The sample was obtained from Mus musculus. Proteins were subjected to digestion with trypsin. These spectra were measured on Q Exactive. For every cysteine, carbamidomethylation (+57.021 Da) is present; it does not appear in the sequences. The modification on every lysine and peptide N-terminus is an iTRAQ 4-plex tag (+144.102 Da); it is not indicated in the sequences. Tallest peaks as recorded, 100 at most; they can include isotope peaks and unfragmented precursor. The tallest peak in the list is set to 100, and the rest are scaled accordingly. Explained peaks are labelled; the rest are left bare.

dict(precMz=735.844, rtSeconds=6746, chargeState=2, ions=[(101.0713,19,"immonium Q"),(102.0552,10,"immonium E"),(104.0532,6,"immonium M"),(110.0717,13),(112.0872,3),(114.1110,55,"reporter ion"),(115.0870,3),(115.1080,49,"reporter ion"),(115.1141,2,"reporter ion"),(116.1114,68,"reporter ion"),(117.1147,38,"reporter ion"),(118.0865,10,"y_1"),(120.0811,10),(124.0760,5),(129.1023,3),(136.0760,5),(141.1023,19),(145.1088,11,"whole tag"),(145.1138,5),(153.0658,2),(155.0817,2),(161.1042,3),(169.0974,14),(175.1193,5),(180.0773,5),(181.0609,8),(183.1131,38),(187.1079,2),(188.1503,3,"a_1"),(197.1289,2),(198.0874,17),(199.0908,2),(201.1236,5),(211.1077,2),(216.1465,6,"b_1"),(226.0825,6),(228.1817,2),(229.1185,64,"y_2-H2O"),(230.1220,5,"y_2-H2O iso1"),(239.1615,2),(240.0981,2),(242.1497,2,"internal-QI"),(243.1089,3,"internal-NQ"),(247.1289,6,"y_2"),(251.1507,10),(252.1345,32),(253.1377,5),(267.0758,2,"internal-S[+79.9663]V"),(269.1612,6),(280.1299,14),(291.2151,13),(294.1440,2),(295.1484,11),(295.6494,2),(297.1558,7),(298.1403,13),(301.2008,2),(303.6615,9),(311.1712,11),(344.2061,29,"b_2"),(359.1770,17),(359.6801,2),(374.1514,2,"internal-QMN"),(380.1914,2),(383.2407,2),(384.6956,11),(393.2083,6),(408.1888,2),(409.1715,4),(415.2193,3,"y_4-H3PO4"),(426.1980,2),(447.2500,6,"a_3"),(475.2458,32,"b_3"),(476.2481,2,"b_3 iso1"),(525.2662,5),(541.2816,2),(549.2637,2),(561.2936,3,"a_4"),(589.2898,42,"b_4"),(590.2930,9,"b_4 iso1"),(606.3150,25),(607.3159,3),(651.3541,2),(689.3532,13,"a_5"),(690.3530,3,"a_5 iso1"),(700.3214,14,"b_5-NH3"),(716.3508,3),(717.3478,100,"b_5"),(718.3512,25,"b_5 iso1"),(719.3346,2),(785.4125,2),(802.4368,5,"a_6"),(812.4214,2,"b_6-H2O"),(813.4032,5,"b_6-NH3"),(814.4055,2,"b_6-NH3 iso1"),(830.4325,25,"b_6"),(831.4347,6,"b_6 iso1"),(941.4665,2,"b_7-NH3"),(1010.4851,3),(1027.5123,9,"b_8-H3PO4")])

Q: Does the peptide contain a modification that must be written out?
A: Yes, modified as follows: phosphorylation on S8.

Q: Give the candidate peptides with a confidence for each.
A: AQMNQIQS[+79.9663]VEV
P(correct): 99%